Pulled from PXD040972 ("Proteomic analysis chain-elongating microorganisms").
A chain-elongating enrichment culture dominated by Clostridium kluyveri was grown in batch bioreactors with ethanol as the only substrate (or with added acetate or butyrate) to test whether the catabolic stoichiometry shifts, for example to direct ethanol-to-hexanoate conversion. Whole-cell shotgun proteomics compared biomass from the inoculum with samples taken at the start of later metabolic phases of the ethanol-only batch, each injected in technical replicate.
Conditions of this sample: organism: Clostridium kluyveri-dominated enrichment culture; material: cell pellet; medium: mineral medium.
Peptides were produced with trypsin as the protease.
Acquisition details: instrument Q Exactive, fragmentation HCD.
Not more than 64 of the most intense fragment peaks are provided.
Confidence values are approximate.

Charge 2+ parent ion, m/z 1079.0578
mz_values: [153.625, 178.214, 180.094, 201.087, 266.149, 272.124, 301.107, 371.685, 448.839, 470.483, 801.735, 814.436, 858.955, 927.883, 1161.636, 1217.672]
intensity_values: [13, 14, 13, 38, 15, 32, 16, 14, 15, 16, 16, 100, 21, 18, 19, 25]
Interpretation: AEAIGPIC(cam)QGFAKPINDLSR
Confidence in the match: 0.60
Other candidates: none close
Precursor neutral mass: 2156.101 Da
Annotation: 201.09 b2, 272.12 b3, 814.44 y7, 1217.67 y11